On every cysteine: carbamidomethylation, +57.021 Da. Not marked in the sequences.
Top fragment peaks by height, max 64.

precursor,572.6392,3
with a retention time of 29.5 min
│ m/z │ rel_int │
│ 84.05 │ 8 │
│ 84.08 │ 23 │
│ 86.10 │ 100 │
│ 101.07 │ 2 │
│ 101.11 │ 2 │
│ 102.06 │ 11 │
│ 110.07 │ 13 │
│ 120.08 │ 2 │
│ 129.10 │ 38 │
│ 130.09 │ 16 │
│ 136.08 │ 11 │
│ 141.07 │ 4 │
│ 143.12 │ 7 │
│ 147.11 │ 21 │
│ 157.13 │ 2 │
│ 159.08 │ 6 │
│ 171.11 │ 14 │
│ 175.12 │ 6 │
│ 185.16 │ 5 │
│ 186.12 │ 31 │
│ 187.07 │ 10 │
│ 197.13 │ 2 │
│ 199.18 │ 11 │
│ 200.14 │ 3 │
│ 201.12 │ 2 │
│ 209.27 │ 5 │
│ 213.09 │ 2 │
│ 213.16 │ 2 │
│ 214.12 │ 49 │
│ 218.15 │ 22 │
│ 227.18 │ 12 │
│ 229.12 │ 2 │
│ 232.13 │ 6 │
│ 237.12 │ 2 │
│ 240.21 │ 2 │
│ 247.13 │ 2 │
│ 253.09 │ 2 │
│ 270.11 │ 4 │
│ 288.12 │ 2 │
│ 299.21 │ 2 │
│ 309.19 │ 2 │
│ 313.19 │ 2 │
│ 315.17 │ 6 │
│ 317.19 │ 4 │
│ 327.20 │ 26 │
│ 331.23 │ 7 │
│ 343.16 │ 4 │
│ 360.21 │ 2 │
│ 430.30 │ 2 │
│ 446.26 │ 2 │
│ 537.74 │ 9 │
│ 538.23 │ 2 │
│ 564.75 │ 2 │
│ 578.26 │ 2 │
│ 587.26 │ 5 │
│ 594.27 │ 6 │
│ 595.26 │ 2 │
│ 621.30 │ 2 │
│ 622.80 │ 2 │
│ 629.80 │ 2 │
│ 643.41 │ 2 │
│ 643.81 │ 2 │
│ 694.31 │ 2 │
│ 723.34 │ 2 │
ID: LGETYKDHENVVIAK
Confidence: 0.99
PTMs: none
Mass error: +3.9 ppm
Source protein: Protein disulfide-isomerase (P4HB, A0ABI7YP54)
Position in protein: 412-426
Protein's organism: Felis catus
Measured neutral mass: 1714.896 Da
Residues whose order the peaks leave open: L1-G2, E3-E9
Peaks accounted for: 147.11 [y1+], 218.15 [y2+], 331.23 [y3+], 430.30 [y4+], 643.41 [y6+], 171.11 [b2+], 594.27 [b10++], 643.81 [b11++], 129.10 [y1-H2O+], 130.09 [y1-NH3+], 200.14 [y2-H2O+], 201.12 [y2-NH3+], 446.26 [y8-H2O++], 143.12 [a2+], 159.08 [int GE-CO], 185.16 [int VI-CO], 186.12 [int NV-CO], 187.07 [int GE], 213.16 [int VI], 214.12 [int NV], 253.09 [int DH], 270.11 [int GET-H2O], 288.12 [int GET], 313.19 [int NVV], 343.16 [int ENV], 84.05 [imm E-H2O], 84.08 [imm K-NH3], 86.10 [imm L/I], 101.11 [imm K], 102.06 [imm E], 110.07 [imm H], 136.08 [imm Y]

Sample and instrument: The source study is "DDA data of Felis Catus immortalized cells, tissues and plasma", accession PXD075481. The sample material stems from Felis catus. Recorded for this sample: material: brain tissue; health: healthy. Peptides were produced with trypsin as the protease. Recorded with HCD fragmentation (instrument: Q Exactive HF).